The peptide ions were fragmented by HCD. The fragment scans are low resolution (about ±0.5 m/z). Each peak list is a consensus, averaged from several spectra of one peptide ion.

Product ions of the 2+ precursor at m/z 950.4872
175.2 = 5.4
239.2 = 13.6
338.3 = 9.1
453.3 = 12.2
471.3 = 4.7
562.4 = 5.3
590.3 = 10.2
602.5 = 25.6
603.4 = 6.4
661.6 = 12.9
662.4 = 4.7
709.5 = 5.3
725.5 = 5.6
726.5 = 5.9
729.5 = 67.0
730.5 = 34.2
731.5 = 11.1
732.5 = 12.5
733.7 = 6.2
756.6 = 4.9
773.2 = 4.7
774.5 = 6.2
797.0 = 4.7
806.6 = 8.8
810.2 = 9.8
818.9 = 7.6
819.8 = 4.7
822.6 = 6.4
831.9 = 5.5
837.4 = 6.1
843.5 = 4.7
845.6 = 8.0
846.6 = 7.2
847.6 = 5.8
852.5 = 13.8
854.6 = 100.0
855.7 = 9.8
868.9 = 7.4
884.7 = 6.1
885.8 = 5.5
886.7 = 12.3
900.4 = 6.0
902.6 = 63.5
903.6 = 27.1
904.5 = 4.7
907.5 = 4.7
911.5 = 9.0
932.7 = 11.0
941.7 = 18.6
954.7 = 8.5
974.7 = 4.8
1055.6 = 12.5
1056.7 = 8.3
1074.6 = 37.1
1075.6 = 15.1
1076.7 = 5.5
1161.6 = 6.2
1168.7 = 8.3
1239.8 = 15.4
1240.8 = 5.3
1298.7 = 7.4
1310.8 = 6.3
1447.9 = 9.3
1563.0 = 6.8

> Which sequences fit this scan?
THVDHAALTGASHPASTVK - 0.99

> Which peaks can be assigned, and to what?
239.2 [b2], 338.3 [b3], 453.3 [b4], 562.4 [a5], 590.3 [b5], 602.5 [y6], 603.4 [y6 isotope], 661.6 [b6], 662.4 [b6 isotope], 732.5 [b7], 822.6 [y17-H2O 2+], 845.6 [b8], 941.7 [precursor-H2O 2+], 954.7 [y10], 1055.6 [y11], 1056.7 [y11 isotope], 1074.6 [b11], 1075.6 [b11 isotope], 1161.6 [b12], 1168.7 [y12], 1239.8 [y13], 1240.8 [y13 isotope], 1298.7 [b13], 1310.8 [y14], 1447.9 [y15], 1563.0 [y16]